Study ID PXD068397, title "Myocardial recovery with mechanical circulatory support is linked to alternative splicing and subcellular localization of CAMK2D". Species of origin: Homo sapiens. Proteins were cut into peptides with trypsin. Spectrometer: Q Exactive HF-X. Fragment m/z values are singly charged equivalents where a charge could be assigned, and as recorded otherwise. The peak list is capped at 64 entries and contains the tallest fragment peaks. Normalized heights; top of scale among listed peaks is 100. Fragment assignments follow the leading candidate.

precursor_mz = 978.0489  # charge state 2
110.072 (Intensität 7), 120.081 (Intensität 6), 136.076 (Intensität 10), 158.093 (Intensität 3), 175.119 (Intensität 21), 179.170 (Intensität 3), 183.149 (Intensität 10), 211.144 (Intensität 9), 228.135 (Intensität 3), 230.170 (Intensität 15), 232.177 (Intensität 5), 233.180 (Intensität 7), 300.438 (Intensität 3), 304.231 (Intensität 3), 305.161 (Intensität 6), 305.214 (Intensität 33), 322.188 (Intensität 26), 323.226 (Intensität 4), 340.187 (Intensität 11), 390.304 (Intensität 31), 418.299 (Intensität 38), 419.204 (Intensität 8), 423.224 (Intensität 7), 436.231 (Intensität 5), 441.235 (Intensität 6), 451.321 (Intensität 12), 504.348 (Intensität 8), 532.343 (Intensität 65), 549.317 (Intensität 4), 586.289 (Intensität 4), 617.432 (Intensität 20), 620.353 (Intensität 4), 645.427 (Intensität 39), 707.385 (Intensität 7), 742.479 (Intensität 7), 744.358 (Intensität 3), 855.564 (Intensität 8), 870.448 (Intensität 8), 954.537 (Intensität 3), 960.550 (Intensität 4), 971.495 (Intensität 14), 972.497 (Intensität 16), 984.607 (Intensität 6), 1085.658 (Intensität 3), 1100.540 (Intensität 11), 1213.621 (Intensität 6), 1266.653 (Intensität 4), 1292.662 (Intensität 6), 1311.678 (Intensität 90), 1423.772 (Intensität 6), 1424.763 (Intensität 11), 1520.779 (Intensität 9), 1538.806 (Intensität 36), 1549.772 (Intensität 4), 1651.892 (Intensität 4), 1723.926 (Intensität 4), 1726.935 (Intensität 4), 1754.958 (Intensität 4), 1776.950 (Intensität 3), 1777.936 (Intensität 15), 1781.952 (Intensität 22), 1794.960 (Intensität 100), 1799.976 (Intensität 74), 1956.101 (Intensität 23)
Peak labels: 175.119: y1 | 322.188: y2 | 436.231: y3 | 549.317: y4 | 620.353: y5 | 707.385: y6 | 870.448: y7 | 971.495: y8 | 1100.540: y9 | 1213.621: y10 | 1423.772: y12 | 418.299: b1 | 532.343: b2 | 645.427: b3 | 742.479: b4 | 855.564: b5 | 984.607: b6 | 1085.658: b7 | 158.093: y1-NH3 | 305.161: y2-NH3 | 419.204: y3-NH3 | 1292.662: y11-H2O | 1520.779: y13-NH3 | 390.304: a1 | 504.348: a2 | 617.432: a3 | 183.149: int. LP-CO | 211.144: int. LP | 228.135: int. NL | 340.187: int. PIQ(+0.98) | 441.235: int. PIQ(+0.98)T | 120.081: imm. F | 136.076: imm. Y | 305.214: whole tag | 972.497: y8 isotope
ID: (+304.21)-INLPIQ(+0.98)TYSALNFR
Probability: 0.99
Mods: a TMTpro tag on the N-terminus and deamidation on Q6; Chemical formula: C84[13C]7H144N20[15N]2O25; Monoisotopic mass: 1954.0849 Da; Explained intensity: 50%; Bonds covered: 13 of 13; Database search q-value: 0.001; Protein match: Desmin (DES, P17661); Residues: 416-429; Taxon: Homo sapiens; Observed mass: 1954.083 Da